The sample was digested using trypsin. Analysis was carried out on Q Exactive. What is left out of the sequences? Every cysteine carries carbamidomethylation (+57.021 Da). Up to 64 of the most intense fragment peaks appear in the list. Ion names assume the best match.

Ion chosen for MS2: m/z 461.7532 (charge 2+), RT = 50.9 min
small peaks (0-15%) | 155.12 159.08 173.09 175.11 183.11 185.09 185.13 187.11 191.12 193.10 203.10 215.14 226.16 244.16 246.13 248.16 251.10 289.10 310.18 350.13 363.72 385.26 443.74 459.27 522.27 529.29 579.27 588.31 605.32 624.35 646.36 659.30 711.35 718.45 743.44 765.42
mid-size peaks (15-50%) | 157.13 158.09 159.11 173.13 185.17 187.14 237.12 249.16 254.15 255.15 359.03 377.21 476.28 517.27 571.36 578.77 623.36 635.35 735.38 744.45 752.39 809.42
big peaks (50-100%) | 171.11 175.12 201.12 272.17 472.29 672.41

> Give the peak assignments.
175.12	y1
377.21	y3
476.28	y4
623.36	y5
752.39	y6
809.42	y7
171.11	b2
158.09	y1-17
735.38	y6-17

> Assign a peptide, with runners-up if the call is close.
LGEFVTTR (confidence 99%)

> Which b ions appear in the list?
b2.

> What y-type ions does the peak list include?
y1, y3, y4, y5, y6 and y7.

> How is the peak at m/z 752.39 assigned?
The ion y6 accounts for m/z 752.39: the last 6 residues (EFVTTR), charge 1+.